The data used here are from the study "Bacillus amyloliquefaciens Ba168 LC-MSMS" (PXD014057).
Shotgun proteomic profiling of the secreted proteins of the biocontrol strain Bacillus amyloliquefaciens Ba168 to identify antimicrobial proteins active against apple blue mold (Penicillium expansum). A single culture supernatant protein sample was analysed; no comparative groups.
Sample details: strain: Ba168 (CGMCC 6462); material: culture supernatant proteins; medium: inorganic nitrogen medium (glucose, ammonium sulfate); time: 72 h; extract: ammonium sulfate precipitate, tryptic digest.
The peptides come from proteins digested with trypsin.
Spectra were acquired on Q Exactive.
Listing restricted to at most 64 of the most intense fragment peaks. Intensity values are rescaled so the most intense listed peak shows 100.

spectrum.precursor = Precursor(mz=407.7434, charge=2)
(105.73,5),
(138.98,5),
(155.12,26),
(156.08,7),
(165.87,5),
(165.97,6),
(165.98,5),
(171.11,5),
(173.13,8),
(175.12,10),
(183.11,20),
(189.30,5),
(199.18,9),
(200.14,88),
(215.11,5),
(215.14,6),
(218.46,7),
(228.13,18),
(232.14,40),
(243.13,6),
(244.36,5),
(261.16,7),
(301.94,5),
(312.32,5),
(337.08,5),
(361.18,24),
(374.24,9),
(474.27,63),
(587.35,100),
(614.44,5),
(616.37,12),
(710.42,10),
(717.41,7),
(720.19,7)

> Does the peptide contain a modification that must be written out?
No, nothing to report.

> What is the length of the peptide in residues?
Length: 7 residues.

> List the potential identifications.
NLLIEGR
Match confidence: 0.99
Other possibilities: n/a

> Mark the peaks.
{"y1 +R": 175.12, "y2 +G": 232.14, "y3 +E": 361.18, "y4 +I": 474.27, "y5 +L": 587.35, "b2 +NL": 228.13, "y2-NH3": 215.11, "a2": 200.14, "IE-CO internal": 215.14, "IE internal": 243.13}

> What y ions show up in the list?
y1, y2, y3, y4 and y5.

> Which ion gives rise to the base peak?
At m/z 587.35: y5, corresponding to the last 5 residues (LIEGR), charge 1+.